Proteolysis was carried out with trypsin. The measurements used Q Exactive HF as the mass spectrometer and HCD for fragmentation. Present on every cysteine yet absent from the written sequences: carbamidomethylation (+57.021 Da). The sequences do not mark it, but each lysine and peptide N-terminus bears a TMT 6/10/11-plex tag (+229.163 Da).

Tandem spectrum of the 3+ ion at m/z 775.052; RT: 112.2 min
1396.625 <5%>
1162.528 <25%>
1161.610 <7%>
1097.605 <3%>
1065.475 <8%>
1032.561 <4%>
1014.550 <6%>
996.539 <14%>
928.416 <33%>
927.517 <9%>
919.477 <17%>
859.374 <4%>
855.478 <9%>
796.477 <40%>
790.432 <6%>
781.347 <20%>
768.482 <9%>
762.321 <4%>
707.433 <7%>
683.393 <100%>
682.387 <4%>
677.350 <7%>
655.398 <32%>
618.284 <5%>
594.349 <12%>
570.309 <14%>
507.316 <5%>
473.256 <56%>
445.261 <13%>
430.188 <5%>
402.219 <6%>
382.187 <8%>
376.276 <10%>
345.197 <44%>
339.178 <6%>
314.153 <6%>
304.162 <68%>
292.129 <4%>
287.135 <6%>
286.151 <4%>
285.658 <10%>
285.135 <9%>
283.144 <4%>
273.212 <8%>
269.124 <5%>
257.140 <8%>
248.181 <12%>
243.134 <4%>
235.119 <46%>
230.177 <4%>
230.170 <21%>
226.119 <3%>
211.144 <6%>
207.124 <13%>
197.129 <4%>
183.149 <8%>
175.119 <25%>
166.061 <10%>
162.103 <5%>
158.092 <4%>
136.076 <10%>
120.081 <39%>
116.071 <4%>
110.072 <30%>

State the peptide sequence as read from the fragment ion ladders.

The neutral mass calculated from the precursor m/z 775.052 and charge 3+ is 2322.134 Da.

y series read C-terminus first; origin at water plus a proton (19.018):
y1 175.119: +156.101 = R
y2 304.162: +129.043 = E
y 618.284: +314.122 = a gap consistent with Q + W
y 781.347: +163.063 = Y
y 928.416: +147.069 = F
y 1065.475: +137.059 = H
y 1162.528: +97.053 = P
y 1396.625: +234.097 = a gap consistent with A + Y, or F + S, or H + P
Step from the final y ion to the whole peptide (MH+): 926.52 = a stretch that the mass alone does not identify

b ladder as read from the N-terminus, with a proton (1.007) as the base:
b1 345.197: +344.190 = possibly D, after taking off the terminal +229.16
b2 402.219: +57.022 = G
b3 473.256: +71.037 = A
b4 570.309: +97.053 = P
b5 683.393: +113.084 = L/I
b6 796.477: +113.084 = L/I
b7 927.517: +131.040 = M
b8 1014.550: +87.033 = S
b9 1161.610: +147.060 = F

Partial sequence: [344.190 Da]GAPLLMSFPHFY[314.122 Da]ER. L stands for leucine or isoleucine, which have the same mass.

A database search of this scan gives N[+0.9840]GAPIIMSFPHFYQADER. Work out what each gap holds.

The gap of 344.190 is [+229.1629]-N[+0.9840], calculated 344.190.
The gap of 314.122 is QAD, calculated 314.123.
Peptide mass: 2322.131 Da (calculated).

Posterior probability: 99%
Marked peaks: b5 683.393 | y2 304.162 | b3 473.256 | int. PH 235.119 | b1 345.197 | b6 796.477 | immonium F 120.081 | y7 928.416 | a5 655.398 | immonium H 110.072 | y9 1162.528 | y1 175.119 | whole tag 230.170 | y6 781.347 | b8-18 996.539 | b4 570.309 | int. PH-28 207.124 | a3 445.261 | immonium Y 136.076 | int. HF 285.135 | a6 768.482 | b7 927.517 | y8 1065.475 | int. PI-28 183.149 | int. HF-28 257.140 | int. FPH 382.187 | b9 1161.610 | y2-17 287.135 | b2 402.219 | b8 1014.550 | int. PI 211.144 | y11 1396.625 | y5 618.284 | int. YQ 292.129 | y1-17 158.092 | y2-18 286.151 | int. GAP 226.119